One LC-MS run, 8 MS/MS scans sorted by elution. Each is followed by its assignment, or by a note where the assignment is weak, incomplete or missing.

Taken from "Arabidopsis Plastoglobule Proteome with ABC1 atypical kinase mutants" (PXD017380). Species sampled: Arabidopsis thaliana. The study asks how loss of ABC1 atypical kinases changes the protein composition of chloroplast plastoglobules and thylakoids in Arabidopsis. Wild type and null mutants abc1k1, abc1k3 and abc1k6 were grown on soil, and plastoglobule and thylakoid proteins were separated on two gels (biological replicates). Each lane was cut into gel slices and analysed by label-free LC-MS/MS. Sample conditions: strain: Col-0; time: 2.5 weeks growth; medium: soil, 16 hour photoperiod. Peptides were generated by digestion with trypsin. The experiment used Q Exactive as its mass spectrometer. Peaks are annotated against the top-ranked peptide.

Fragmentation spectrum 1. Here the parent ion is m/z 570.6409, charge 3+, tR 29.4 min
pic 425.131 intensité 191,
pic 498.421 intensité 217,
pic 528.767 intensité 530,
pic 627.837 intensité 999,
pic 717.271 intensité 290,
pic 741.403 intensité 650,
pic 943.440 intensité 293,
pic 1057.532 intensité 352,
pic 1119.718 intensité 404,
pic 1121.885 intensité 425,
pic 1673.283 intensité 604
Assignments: 943.440 -> y9; 528.767 -> y10++; 627.837 -> y12++; 741.403 -> y14++
Possible identities:
* VENIVVIGH[Carbamidomethyl]SAC[Carbamidomethyl]GGIK (0.30)
* another sequence or form (0.70)

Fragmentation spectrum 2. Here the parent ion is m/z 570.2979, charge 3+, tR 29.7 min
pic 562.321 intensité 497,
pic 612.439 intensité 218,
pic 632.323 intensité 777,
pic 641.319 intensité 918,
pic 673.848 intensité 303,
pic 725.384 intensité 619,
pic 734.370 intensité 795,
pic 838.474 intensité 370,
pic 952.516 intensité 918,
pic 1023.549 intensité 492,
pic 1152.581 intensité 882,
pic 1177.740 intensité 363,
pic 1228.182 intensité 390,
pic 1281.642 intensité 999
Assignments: 562.321 -> y4; 725.384 -> y5; 838.474 -> y6; 952.516 -> y7; 1023.549 -> y8; 1152.581 -> y9; 1281.642 -> y10; 641.319 -> y10++; 734.370 -> y12++; 632.323 -> y10-H2O++
Possible identities:
* AGISVEEANIYK[Carbamidomethyl]ETK (0.55)
* AGISVEEANIYKE[Carbamidomethyl]TK (0.10)
* AGISVEEANIYKETK[Carbamidomethyl] (0.05)
* another sequence or form (0.30)
Localization is not certain.

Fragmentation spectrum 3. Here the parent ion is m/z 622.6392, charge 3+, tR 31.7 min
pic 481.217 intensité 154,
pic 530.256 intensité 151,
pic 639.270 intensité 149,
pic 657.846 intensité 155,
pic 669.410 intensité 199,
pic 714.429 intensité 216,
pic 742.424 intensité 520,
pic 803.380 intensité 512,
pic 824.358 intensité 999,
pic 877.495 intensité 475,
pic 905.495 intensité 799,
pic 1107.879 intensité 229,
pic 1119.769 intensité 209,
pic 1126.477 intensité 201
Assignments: 639.270 -> y5; 824.358 -> y7; 481.217 -> y8++; 742.424 -> b6; 905.495 -> b7; 714.429 -> a6; 877.495 -> a7
Possible identities:
* RPFELVYHGQFDDSR (0.90)

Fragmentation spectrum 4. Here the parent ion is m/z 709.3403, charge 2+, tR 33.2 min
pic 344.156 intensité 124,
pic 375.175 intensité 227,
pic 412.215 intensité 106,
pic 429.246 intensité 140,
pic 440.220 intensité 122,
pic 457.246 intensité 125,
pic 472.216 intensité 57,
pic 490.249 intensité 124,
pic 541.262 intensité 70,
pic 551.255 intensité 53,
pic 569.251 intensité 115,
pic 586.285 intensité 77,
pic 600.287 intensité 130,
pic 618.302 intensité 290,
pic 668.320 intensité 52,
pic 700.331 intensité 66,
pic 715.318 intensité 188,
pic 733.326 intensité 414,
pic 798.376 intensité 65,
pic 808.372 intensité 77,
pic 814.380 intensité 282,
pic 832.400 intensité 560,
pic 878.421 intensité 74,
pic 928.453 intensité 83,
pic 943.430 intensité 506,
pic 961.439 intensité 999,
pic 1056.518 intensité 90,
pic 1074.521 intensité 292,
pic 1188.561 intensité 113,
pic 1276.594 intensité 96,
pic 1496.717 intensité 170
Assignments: 490.249 -> y3; 618.302 -> y5; 733.326 -> y6; 832.400 -> y7; 961.439 -> y8; 1074.521 -> y9; 1188.561 -> y10; 344.156 -> b4; 457.246 -> b5; 586.285 -> b6; 928.453 -> b10; 715.318 -> y6-H2O; 814.380 -> y7-H2O; 943.430 -> y8-H2O; 472.216 -> y8-H2O++; 1056.518 -> y9-H2O; 440.220 -> b5-NH3; 569.251 -> b6-NH3; 668.320 -> b7-NH3; 429.246 -> a5; 700.331 -> p-H2O++
Possible identities:
* AGTNIEVDGAPW[Dioxidation]R (0.85)
* another sequence or form (0.15)

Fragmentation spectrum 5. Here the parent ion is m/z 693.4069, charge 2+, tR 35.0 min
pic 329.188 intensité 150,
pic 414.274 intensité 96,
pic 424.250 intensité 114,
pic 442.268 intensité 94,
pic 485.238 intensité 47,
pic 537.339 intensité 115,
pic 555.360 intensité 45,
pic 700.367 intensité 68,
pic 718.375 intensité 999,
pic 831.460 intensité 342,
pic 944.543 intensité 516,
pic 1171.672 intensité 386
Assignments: 718.375 -> y7; 831.460 -> y8; 944.543 -> y9; 1171.672 -> y12; 442.268 -> b5; 700.367 -> y7-H2O; 537.339 -> b6-H2O; 414.274 -> a5; 485.238 -> PSTAQ internal
Possible identities:
* TLGGILLPSTAQSK (0.90)

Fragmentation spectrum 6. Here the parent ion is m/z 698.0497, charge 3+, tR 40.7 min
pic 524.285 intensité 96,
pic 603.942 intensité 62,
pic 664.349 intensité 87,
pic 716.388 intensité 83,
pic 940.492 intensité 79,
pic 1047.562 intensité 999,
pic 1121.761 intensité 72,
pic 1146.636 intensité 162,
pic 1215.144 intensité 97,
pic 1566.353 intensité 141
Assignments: 664.349 -> y5; 1047.562 -> y8; 524.285 -> y8++; 1146.636 -> y9; 716.388 -> y12++; 940.492 -> y16++
Possible identities:
* IVMGLFGEVVPK[Carbamidomethyl]TVENFR (0.35)
* another sequence or form (0.65)

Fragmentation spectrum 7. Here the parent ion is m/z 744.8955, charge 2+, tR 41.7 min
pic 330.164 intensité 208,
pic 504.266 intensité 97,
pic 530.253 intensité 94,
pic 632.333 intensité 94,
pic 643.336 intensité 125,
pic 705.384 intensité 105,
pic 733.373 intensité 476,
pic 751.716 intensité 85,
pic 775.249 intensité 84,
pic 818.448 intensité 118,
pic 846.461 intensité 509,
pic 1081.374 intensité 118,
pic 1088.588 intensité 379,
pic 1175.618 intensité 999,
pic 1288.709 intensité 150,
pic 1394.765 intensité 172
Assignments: 504.266 -> y4; 632.333 -> y5; 733.373 -> y6; 846.461 -> y7; 1088.588 -> y9; 1175.618 -> y10; 1288.709 -> y11; 530.253 -> b5; 643.336 -> b6
Possible identities:
* AEISELITQLES[Formyl]K (0.85)
* another sequence or form (0.15)

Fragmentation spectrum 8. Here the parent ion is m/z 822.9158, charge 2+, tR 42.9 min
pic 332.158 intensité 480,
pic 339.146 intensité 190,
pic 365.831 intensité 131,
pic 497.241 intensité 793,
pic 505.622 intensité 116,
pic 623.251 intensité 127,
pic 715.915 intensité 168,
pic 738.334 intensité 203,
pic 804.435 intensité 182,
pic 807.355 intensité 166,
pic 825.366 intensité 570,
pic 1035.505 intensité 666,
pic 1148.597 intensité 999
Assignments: 497.241 -> y4; 339.146 -> b4; 738.334 -> b8; 825.366 -> b9; 1035.505 -> b11; 1148.597 -> b12; 807.355 -> b9-H2O
Possible identities:
* SGGHGVGWSPIIPYAF (0.90)